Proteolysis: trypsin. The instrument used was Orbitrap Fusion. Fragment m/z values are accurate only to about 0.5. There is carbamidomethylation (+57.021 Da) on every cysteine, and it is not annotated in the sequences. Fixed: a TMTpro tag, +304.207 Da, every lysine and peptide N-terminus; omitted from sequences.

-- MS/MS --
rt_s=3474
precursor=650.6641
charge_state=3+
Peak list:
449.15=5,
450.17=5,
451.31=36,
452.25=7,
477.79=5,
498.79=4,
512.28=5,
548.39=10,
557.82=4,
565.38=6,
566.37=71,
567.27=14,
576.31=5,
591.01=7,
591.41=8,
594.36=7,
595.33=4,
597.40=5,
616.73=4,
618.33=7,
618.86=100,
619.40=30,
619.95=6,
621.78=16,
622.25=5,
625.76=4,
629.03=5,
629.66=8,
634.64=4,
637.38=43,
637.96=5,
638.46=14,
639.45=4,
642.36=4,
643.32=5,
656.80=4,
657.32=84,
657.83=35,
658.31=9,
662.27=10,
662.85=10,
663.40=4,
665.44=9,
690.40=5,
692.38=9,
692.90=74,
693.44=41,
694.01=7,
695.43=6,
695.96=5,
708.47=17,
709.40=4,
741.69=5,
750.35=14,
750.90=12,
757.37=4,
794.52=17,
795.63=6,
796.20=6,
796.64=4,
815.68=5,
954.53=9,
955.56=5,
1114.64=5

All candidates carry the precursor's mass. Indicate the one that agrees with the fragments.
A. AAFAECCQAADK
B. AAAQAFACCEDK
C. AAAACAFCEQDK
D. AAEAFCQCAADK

Chosen: A (AAFAECCQAADK). Match counts for b and y ions: 11 for A, 3 for B, 4 for C and 8 for D.

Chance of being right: 0.99
Assignments:
y1	451.31
y2	566.37
y3	637.38
y4	708.47
y6++	498.79
y8++	643.32
b3	594.36
b4	665.44
b5	794.52
b6	954.53
b6++	477.79
b7	1114.64
b7++	557.82
b8++	621.78
b9++	657.32
b10++	692.90
b11++	750.35
y2-H2O	548.39
y3-H2O	619.40
y4-H2O	690.40
y1 isotope	452.25
y2 isotope	567.27
y4 isotope	709.40
b5 isotope	795.63
b6 isotope	955.56